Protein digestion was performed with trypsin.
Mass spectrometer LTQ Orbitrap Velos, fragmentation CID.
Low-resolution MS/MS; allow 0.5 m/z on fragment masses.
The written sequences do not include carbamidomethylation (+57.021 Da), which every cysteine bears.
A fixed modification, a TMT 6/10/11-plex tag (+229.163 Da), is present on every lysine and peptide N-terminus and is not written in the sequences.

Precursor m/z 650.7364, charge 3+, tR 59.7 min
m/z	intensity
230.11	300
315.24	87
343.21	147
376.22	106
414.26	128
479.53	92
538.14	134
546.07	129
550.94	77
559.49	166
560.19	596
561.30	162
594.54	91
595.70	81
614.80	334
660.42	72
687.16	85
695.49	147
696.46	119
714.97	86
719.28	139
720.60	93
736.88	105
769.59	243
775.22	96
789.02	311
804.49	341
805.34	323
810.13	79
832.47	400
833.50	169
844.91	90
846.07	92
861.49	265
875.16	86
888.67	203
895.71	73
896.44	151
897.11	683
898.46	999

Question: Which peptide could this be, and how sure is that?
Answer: IAFVTKPVGGFLSR - 0.99

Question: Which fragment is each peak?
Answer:
- 315.24: a(1)
- 343.21: b(1)
- 414.26: b(2)
- 550.94: b(6)-H2O^2
- 560.19: b(6)^2
- 660.42: b(4)
- 695.49: y(11)^2
- 714.97: b(10)^2
- 804.49: y(13)^2
- 832.47: y(8)
- 833.50: y(8) 13C
- 844.91: b(12)^2
- 888.67: b(13)^2